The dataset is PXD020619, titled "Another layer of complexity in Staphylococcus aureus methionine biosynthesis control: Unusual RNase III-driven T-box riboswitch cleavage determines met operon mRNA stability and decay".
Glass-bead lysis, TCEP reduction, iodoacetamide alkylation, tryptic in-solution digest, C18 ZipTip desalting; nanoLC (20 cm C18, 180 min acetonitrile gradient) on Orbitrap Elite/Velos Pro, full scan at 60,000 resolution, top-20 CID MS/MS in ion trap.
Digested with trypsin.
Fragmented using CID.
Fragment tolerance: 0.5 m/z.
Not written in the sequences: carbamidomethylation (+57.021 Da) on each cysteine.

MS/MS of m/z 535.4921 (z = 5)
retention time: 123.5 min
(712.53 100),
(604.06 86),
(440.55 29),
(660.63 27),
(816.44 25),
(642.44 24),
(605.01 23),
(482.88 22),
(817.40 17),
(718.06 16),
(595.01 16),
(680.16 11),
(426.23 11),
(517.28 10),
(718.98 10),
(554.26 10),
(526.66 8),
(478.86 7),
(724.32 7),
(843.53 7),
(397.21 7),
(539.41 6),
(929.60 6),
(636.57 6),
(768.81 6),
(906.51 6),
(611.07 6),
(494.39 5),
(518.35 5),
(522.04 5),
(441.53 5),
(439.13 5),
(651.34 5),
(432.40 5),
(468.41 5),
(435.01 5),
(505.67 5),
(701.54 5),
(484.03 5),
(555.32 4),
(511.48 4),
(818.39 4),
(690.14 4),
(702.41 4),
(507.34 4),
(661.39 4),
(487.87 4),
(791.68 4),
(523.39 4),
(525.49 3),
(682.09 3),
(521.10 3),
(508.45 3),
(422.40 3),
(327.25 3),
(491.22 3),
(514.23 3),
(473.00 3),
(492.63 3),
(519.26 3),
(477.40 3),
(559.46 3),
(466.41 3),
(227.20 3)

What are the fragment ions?
482.88 y8^2+, 604.06 y10^2+ +EL, 660.63 y11^2+ +I, 718.06 y12^2+ +D, 791.68 y13^2+ +F, 642.44 y16^3+ +LDD, 680.16 y17^3+ +L, 712.53 y18^3+ +P, 227.20 b2 +IL, 440.55 b5 +AAA, 636.57 b7 +VP, 441.53 b5 M+1

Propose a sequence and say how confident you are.
ILAAAVPLLDDFDIELTEAHHNKK (prob. 0.99)

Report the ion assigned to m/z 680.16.
The ion y17^3+ accounts for m/z 680.16: the last 17 residues (LLDDFDIELTEAHHNKK), charge 3+.

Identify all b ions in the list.
b2, b5 and b7.

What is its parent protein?
4-hydroxy-tetrahydrodipicolinate reductase (dapB, A6QGU7), residues 116 to 139.

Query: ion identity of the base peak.
The peak at m/z 712.53 belongs to y18^3+, i.e. the last 18 residues (PLLDDFDIELTEAHHNKK), charge 3+.